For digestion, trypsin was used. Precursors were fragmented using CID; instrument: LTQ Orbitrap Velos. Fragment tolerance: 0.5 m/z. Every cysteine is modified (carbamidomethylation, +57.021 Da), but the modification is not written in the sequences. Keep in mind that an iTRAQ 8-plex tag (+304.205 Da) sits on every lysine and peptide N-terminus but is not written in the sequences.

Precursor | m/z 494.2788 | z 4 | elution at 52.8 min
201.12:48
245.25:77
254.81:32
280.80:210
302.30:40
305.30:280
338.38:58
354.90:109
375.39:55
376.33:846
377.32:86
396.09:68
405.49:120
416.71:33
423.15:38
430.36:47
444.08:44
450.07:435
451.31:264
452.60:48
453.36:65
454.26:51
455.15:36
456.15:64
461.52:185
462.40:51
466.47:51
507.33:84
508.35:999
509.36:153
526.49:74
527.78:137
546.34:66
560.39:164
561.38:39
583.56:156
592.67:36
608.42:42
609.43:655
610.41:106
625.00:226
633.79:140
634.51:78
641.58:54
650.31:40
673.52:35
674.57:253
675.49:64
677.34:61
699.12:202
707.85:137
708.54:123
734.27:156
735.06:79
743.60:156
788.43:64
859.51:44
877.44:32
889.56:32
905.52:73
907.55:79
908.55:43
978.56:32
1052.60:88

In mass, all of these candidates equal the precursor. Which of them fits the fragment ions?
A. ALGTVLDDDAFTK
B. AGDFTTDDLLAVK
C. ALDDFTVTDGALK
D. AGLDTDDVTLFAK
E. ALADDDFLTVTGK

Answer: E
Totals of matched b and y ions: 6 for A, 3 for B, 5 for C, 4 for D and 18 for E.

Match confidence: confident, 99%
Ion assignments:
254.81,y2 2+
280.80,b3 2+
305.30,y3 2+
354.90,y4 2+
376.33,b1
377.32,b1 13C
405.49,y5 2+
451.31,y1
508.35,y2
509.36,y2 13C
560.39,b3
561.38,b3 13C
583.56,b8 2+
609.43,y3
610.41,y3 13C
625.00,b9-H2O 2+
633.79,b9 2+
650.31,y9 2+
674.57,b10-H2O 2+
699.12,y10-H2O 2+
707.85,y10 2+
708.54,y4
743.60,y11 2+
905.52,b6
1052.60,b7